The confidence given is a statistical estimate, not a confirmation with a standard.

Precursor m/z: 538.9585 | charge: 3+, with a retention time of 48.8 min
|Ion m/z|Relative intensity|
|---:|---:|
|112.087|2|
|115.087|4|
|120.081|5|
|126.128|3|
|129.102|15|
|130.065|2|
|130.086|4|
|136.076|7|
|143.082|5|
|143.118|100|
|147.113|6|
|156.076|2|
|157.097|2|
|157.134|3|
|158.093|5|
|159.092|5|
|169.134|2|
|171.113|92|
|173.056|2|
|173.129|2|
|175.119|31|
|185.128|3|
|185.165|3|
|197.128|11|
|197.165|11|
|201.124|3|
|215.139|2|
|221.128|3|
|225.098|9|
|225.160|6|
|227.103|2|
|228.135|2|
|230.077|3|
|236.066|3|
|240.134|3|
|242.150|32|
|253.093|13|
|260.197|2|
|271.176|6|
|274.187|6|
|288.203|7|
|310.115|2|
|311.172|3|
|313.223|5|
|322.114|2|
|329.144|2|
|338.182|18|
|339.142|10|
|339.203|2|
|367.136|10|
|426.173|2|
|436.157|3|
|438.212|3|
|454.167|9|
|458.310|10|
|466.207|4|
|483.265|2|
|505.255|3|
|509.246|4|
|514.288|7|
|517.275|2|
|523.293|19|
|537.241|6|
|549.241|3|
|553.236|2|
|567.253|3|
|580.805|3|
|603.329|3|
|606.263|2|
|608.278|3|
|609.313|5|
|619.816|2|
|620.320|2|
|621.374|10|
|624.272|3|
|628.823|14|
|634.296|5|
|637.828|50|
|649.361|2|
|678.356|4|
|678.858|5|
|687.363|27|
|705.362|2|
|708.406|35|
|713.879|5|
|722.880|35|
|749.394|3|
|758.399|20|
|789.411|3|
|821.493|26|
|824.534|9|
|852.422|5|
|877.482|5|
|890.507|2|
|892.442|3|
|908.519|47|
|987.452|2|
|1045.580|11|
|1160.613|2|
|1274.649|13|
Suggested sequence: VAAVGGDHSISYGIIR
Assignment confidence: 0.99
Modifications: none; Chemical formula: C71H115N21O22; Share of listed intensity explained: 78%; Bonds covered: 14 of 15; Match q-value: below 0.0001; Protein: Agmatinase (MXAN_4431, Q1D421); Taxon: Myxococcus xanthus
Fragment matches: [(143.118, "a2"), (171.113, "b2"), (637.828, "y12^2"), (908.519, "y8"), (708.406, "y6"), (722.880, "y14^2"), (242.150, "b3"), (175.119, "y1"), (687.363, "y13^2"), (821.493, "y7"), (758.399, "y15^2"), (523.293, "y9^2"), (338.182, "HSI internal"), (129.102, "VG-CO internal"), (628.823, "y12-H2O^2"), (1274.649, "y12"), (253.093, "DH internal"), (1045.580, "y9"), (621.374, "y5"), (458.310, "y4"), (367.136, "GGDH internal"), (225.098, "HS internal"), (514.288, "y9-H2O^2"), (136.076, "imm. Y"), (288.203, "y2"), (271.176, "y2-NH3"), (609.313, "y11^2"), (158.093, "y1-NH3"), (143.082, "AA internal"), (713.879, "y14-H2O^2"), (678.858, "y13-H2O^2 M+1"), (115.087, "AA-CO internal"), (678.356, "y13-H2O^2"), (201.124, "SI internal"), (230.077, "GGD internal"), (580.805, "y10^2"), (749.394, "y15-H2O^2"), (890.507, "y8-H2O"), (173.056, "GD internal"), (228.135, "AVG internal"), (173.129, "SI-CO internal"), (329.144, "VGGD internal"), (112.087, "imm. R-NH3"), (157.097, "VG internal"), (310.115, "GDH internal"), (1160.613, "y10")]

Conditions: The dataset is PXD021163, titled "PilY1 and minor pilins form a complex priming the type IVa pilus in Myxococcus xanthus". The sample analysed here came from Myxococcus xanthus DK 1622. Sample conditions: strain: DK1622 derivative. Digestion protease: trypsin. The instrument used was Q Exactive.